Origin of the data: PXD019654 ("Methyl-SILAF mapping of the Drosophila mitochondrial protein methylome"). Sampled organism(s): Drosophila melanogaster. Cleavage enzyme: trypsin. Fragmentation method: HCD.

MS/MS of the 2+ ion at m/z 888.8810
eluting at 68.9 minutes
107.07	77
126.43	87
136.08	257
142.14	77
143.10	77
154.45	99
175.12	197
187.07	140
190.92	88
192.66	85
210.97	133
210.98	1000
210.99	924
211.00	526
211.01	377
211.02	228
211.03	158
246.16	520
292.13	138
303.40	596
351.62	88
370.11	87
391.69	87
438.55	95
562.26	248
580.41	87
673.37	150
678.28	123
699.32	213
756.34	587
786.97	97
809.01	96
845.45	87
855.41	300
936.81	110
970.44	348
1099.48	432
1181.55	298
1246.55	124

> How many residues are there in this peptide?
16 amino acid residues.

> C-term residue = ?
R = arginine.

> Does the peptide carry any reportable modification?
No, none to report.

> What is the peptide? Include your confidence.
* DATENFEDVGHSNDAR [99%]

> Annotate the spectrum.
y7 at 756.34 | y2 at 246.16 | y10 at 1099.48 | y9 at 970.44 | y8 at 855.41 | y5 at 562.26 | y6 at 699.32 | y1 at 175.12 | b2 at 187.07 | y11 at 1246.55 | b6 at 678.28

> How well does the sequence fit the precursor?
Compared with the calculated m/z (888.8746), the error amounts to +7.2 ppm.

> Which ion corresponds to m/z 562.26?
The ion y5 gives the peak at m/z 562.26; it corresponds to the last 5 residues (SNDAR), charge 1+.

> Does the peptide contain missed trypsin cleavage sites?
No missed sites.

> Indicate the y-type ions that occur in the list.
y1, y2, y5, y6, y7, y8, y9, y10 and y11.